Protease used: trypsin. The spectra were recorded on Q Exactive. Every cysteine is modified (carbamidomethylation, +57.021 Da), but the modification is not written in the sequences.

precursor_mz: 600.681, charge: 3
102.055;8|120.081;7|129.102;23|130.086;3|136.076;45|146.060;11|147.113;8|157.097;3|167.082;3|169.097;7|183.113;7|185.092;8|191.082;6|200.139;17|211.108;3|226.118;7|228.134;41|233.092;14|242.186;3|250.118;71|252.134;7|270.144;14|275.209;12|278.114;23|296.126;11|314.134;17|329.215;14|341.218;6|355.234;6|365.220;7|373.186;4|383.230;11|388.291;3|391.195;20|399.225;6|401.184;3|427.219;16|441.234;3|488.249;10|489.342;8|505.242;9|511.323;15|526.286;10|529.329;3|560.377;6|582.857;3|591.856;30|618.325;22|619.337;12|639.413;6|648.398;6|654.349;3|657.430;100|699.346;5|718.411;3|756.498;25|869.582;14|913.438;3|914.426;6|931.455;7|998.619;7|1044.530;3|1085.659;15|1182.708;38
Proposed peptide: NYLNLPSEIVPATLKK
Probability: 99%
Calculated monoisotopic mass: 1799.0193 Da
Intensity explained: 86%
Cleavages seen: 14 of 15
Order taken from the database: N1-Y2
Interpreted peaks: 102.055 E immonium, 129.102 y1-H2O, 130.086 y1-NH3, 136.076 Y immonium, 147.113 y1, 157.097 int. PS-CO, 167.082 int. PS-H2O, 169.097 int. PA, 185.092 int. PS, 200.139 int. LN-CO, 228.134 int. LN, 242.186 int. LK, 250.118 a2, 252.134 int. PAT-H2O, 270.144 int. PAT, 275.209 y2, 278.114 b2, 296.126 int. PSE-H2O, 314.134 int. PSE, 329.215 y6^2, 341.218 int. LNL, 373.186 b3-H2O, 383.230 int. PATL, 388.291 y3, 391.195 b3, 427.219 int. LPSE, 489.342 y4, 505.242 b4, 511.323 int. PATLK, 526.286 int. PSEIV, 560.377 y5, 582.857 y11-H2O^2, 591.856 y11^2, 618.325 b5, 639.413 y6-H2O, 648.398 y12^2, 657.430 y6, 756.498 y7, 869.582 y8, 913.438 b8-H2O, 914.426 b8-NH3, 931.455 b8, 998.619 y9, 1044.530 b9, 1085.659 y10, 1182.708 y11